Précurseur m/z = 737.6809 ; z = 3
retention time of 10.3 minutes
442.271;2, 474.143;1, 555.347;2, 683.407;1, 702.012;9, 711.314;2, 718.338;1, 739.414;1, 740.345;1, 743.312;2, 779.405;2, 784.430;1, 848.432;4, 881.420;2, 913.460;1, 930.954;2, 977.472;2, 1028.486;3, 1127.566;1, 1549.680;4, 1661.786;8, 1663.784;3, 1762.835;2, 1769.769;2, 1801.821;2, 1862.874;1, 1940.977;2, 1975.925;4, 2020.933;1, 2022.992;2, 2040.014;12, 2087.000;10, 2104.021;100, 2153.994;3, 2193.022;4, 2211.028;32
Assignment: KDVVIQDDDVEC[Carbamidomethyl]TM[Dioxidation]VEKR
Posterior probability: 35%
Precursor neutral mass: 2210.021 Da
What each peak is: y14 1769.769; b4 442.271; b5 555.347; b6 683.407; b8 913.460; b9 1028.486; b10 1127.566; parent 2211.028

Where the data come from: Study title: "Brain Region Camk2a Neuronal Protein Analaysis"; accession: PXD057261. Organism of origin: Mus musculus. Brain tissue sonicated in urea/SDS lysis buffer, lipid and nucleic acid removal, pre-clearing, enrichment of azide-labelled proteins on DBCO agarose beads, digestion, desalting; nanoElute C18 25 cm, 32 min gradient, timsTOF Pro DDA-PASEF. Conditions of this sample: extract: BONCAT-labelled protein enrichment (DBCO beads). For digestion, trypsin was used. These spectra were measured on timsTOF Pro.